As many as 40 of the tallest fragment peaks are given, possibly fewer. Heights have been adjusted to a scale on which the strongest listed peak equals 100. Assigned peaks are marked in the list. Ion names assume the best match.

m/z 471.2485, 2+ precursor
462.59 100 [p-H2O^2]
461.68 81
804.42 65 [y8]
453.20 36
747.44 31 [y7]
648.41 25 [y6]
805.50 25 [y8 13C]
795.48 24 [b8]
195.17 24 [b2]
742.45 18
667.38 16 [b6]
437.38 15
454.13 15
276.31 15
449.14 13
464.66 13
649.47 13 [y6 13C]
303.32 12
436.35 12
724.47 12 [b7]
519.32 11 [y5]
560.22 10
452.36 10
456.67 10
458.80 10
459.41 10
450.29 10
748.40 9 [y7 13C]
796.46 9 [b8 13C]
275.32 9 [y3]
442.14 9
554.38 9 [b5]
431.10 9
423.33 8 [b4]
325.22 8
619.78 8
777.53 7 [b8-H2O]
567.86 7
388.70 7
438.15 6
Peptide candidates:
1) HGVEMIGAK, probability 99%
Modified residues: none
Monoisotopic mass: 940.4800 Da
Matched intensity: 54%
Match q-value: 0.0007
Order not fixed by the main ion series: none

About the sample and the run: The study's record names Bathymodiolus thermophilus and Bathymodiolus azoricus. Experimental condition: material: gill tissue. Peptides were produced with trypsin as the protease. MS2 resolution: low (0.5 m/z tolerance).